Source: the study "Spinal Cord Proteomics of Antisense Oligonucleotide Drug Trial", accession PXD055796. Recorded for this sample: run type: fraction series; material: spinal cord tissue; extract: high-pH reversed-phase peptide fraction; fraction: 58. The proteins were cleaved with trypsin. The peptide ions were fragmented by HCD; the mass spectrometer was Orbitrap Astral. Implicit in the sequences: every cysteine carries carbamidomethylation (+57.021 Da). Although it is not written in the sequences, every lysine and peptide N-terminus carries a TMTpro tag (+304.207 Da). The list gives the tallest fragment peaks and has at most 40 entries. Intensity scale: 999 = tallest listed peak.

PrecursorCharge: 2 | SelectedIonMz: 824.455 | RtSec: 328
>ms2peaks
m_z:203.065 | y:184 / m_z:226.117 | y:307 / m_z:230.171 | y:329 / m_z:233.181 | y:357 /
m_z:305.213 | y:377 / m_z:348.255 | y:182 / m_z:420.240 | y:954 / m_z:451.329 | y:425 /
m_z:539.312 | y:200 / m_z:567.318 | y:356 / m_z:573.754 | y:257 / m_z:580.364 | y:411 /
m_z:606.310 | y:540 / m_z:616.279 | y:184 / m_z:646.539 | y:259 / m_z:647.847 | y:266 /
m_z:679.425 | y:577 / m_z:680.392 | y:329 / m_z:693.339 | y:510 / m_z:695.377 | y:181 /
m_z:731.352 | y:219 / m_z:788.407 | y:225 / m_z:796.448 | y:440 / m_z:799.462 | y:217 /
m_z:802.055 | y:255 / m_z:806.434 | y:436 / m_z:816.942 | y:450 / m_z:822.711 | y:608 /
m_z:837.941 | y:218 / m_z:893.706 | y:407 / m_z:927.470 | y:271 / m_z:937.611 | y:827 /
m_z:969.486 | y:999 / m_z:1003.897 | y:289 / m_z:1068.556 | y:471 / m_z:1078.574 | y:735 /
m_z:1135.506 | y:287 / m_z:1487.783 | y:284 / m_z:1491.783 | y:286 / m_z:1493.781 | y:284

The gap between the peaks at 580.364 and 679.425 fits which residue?
A difference of 99.061 is observed; it matches valine (V), residue mass 99.068.

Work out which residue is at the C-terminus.
Residue: lysine (K).

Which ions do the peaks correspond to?
451.329 y1 +K
580.364 y2 +E
679.425 y3 +V
420.240 b1 +D
606.310 b3 +AD
693.339 b4 +S
806.434 b5 +L
969.486 b6 +Y
1068.556 b7 +V
788.407 b5-H2O
305.213 cleaved tag

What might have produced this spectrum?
{"DADSLYVEK": "99%"}

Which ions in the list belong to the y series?
y1, y2 and y3.

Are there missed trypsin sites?
None.

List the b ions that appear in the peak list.
b1, b3, b4, b5, b6 and b7.

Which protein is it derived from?
Tyrosine--tRNA ligase, cytoplasmic (YARS1, P54577), residues 383 to 391.